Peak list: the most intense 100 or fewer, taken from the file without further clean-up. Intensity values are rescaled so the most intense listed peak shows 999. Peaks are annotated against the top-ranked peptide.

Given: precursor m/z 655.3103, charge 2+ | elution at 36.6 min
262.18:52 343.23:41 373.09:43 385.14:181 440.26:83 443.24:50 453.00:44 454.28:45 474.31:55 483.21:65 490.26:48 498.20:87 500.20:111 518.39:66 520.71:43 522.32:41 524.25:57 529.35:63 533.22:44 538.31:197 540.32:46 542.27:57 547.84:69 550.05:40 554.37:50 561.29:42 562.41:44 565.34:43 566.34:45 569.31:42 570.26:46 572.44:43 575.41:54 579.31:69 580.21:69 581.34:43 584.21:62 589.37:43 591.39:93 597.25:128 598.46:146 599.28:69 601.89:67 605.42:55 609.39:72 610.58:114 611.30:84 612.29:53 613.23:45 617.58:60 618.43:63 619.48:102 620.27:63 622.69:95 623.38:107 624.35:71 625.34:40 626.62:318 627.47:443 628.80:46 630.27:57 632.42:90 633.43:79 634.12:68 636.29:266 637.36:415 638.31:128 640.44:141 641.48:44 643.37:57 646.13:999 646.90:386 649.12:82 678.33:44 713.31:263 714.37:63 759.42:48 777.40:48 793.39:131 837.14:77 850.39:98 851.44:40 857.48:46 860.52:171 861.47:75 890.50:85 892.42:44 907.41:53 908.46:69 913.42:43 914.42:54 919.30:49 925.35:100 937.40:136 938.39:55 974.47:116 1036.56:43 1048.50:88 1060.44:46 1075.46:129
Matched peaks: [(385.14, "y4"), (498.20, "y5 +L"), (713.31, "y7 +SQ"), (860.52, "y8 +F"), (974.47, "y9 +N"), (1075.46, "y10 +T"), (538.31, "y10 2+"), (597.25, "b5"), (925.35, "b8 +SQL"), (579.31, "b5-H2O"), (907.41, "b8-H2O"), (908.46, "b8-NH3"), (569.31, "a5"), (646.13, "parent-H2O 2+"), (714.37, "y7 M+1"), (861.47, "y8 M+1")]
Suggested sequence: SFTNFSQLSAHA, 99%
Monoisotopic mass: 1308.6099 Da
Precursor mass error: -2.9 ppm
Share of listed intensity explained: 28%
Cleavages seen: 6 of 11
Neutral mass: 1308.606 Da
Peptide ends: one end was not made by the enzyme
Residues the ladder does not order: S1-F2, S6-Q7, S9-A12

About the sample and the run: Sample conditions: run type: standard; material: synthetic tryptic peptide pool. Spectra from Orbitrap Fusion ETD, fragmentation method CID. MS2 resolution: low (0.5 m/z tolerance). Source: synthetic peptides.